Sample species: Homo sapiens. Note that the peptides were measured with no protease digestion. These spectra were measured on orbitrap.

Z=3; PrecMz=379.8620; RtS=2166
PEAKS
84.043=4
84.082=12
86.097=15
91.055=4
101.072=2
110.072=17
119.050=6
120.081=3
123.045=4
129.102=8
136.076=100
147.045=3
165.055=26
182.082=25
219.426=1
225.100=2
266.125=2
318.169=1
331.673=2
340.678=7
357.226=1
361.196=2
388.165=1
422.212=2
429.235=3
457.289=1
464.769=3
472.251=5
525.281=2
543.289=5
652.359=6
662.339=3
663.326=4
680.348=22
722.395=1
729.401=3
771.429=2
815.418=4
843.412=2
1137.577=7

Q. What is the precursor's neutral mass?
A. It comes to 1136.564 Da, via (m/z − 1.00728) × 3.

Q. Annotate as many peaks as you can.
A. 84.043 = Imm-Q-NH3 | 84.082 = Imm-K-NH3 | 86.097 = Imm-L/I | 101.072 = Imm-Q | 110.072 = Imm-H | 136.076 = Imm-Y | 182.082 = y1+ | 225.100 = int SH | 331.673 = b6-H2O++ | 340.678 = b6++ | 357.226 = a3+ | 388.165 = int SHY | 422.212 = b7++ | 525.281 = b5-H2O+ | 543.289 = b5+ | 662.339 = b6-H2O+ | 663.326 = b6-NH3+ | 680.348 = b6+ | 815.418 = a7+ | 843.412 = b7+ | 1137.577 = prec+

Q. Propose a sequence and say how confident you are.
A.
- KQQASHYLY [almost certain, 99%]